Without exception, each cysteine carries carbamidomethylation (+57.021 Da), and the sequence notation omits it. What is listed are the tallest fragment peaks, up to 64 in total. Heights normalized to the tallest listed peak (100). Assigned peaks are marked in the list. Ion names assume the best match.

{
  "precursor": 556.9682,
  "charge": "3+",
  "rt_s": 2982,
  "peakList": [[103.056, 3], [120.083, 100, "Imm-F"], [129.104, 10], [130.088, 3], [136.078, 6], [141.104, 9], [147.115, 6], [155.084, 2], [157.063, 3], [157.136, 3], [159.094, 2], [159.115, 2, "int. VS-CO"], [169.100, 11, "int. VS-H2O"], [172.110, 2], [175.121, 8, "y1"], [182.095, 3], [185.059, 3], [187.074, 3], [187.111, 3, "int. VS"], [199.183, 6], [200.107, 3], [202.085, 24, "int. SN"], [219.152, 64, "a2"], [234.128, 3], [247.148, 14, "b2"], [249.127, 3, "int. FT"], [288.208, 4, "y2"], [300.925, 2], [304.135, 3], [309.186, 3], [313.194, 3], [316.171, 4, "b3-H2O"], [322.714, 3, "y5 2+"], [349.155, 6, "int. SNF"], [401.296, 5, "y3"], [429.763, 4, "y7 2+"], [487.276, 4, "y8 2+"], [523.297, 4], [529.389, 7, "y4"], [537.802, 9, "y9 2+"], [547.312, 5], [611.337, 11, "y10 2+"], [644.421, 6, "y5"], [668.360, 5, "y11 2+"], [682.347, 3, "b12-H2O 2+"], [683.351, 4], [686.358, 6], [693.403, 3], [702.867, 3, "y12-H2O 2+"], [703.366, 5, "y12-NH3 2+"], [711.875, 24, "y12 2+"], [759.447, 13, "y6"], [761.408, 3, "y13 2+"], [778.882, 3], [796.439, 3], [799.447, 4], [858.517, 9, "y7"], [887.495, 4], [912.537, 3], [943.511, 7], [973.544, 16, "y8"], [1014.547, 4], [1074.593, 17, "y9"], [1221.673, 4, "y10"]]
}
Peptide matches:
1. FVSNFTDVDDKLIR | firm
Intensity explained: 75%; Cleavages seen: 13 of 13; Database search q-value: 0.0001; Organism: Brochothrix thermosphacta; Stretches of unproven order: none

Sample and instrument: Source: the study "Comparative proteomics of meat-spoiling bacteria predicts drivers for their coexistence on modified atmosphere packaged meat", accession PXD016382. Conditions of this sample: material: bacterial cells; medium: meat simulation medium; time: exponential growth phase. The peptides come from proteins digested with trypsin. The instrument was Q Exactive HF-X, and the fragmentation method was HCD.